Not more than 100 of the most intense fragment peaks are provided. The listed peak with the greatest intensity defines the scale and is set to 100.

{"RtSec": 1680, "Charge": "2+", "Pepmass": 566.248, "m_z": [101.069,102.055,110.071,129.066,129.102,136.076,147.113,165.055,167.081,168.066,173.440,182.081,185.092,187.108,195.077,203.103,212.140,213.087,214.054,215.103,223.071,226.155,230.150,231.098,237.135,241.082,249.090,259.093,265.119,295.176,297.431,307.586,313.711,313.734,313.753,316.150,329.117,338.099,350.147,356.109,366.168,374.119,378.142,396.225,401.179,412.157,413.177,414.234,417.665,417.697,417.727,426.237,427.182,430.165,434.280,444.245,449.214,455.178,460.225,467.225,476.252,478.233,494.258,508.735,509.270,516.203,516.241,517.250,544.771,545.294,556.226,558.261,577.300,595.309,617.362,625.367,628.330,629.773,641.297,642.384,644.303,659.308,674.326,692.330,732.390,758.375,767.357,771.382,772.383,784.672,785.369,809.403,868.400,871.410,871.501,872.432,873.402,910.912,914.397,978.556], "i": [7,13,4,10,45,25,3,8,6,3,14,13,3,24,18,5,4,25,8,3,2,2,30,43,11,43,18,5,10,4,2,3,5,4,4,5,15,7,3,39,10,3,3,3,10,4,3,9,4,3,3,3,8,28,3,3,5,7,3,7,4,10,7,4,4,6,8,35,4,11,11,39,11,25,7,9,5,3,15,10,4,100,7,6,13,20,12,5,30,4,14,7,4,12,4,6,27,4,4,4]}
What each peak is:
mz,ion
182.081,y1+
329.117,y2+
430.165,y3+
558.261,y4+
659.308,y5+
758.375,y6+
873.402,y7+
259.093,b2+
374.119,b3+
265.119,y2-CH4SO+
366.168,y3-CH4SO+
412.157,y3-H2O+
494.258,y4-CH4SO+
595.309,y5-CH4SO+
641.297,y5-H2O+
809.403,y7-CH4SO+
241.082,b2-H2O+
356.109,b3-H2O+
455.178,b4-H2O+
556.226,b5-H2O+
785.369,b7-H2O+
102.055,a1+
231.098,a2+
187.108,int. DV-CO
212.140,int. TK-H2O
215.103,int. DV
230.150,int. TK
249.090,int. TM(+15.99)
316.150,int. DVT
444.245,int. DVTK
478.233,int. TKTM(+15.99)
136.076,Imm-Y
Likeliest peptide: EEDVTKTM(+15.99)Y (confidence 99%)
Molecular formula: C47H74N10O20S
Calculated monoisotopic mass: 1130.4802 Da
Bond coverage: 7 of 8
Observed mass: 1130.481 Da
Probable second peptide in the scan: REDDRETLV, charge 2, m/z 566.78; its peaks: b3+ 401.179, b4+ 516.203, y5+ 617.362, y6+ 732.390

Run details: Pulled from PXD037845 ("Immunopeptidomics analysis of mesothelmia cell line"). The sample was prepared from Homo sapiens. The peptides were measured without protease digestion. These spectra were measured on Orbitrap Fusion.